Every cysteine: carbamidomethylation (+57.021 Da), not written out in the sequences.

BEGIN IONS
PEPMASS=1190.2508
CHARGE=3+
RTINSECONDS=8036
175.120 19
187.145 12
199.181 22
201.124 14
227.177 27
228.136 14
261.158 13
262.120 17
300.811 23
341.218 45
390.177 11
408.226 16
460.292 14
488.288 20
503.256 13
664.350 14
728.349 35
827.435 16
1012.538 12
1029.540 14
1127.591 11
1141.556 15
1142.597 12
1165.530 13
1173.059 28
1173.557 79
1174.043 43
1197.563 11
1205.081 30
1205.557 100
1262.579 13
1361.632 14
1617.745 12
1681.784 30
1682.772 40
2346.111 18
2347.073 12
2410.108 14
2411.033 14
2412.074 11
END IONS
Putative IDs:
1. ILNFQGTATTIPPM(+15.99)CLLPNSHYEQVM(+15.99)TAFGGK (prob. 60%)
Measured neutral mass: 3567.731 Da
Marked peaks: 199.181 (a2), 227.177 (b2), 261.158 (y3), 262.120 (internal FGG), 341.218 (b3), 390.177 (internal NFQ), 408.226 (y4), 460.292 (a4), 488.288 (b4), 728.349 (internal PPM(+15.99)CLL), 827.435 (b8-H2O), 1029.540 (b10-H2O), 1681.784 (y15)

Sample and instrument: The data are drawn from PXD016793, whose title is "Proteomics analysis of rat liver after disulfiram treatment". Biological source: Rattus norvegicus. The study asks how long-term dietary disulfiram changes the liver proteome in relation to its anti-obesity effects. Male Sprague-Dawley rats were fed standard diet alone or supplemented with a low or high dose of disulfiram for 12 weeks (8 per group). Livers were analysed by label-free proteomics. Sample conditions: strain: Sprague-Dawley; material: liver; treatment: disulfiram; dose: 100 mg/kg body weight; medium: standard diet; time: 12 weeks. The digest was prepared with trypsin. Data were collected with HCD fragmentation on Q Exactive.